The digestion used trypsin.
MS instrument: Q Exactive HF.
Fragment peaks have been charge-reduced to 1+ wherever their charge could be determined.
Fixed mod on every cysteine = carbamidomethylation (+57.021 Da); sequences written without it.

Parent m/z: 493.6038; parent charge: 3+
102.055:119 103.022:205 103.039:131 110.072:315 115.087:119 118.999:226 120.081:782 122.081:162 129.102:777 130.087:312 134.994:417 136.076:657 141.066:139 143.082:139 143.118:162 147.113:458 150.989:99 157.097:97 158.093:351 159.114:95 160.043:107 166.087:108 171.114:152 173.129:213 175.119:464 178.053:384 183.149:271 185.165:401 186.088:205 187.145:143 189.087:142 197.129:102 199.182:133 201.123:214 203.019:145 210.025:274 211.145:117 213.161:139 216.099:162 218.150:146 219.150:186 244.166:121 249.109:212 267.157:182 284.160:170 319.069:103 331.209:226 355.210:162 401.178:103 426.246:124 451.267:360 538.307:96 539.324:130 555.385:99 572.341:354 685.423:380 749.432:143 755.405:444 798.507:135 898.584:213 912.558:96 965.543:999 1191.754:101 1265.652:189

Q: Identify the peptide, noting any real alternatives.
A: NANTIPLSELAHAK (very strong)

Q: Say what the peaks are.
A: 965.543 -> y_9, 129.102 -> y_1-H2O, 147.113 -> y_1, 755.405 -> y_7, 158.093 -> a_2, 110.072 -> immonium H, 130.087 -> y_1-NH3, 201.123 -> y_2-NH3, 186.088 -> b_2, 355.210 -> y_3, 218.150 -> y_2, 426.246 -> y_4, 102.055 -> immonium E, 401.178 -> b_4

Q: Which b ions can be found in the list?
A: b2 and b4.

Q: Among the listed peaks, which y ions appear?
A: y1, y2, y3, y4, y7 and y9.

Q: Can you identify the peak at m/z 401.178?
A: It is b_4 at m/z 401.178: the first 4 residues (NANT), charge 1+.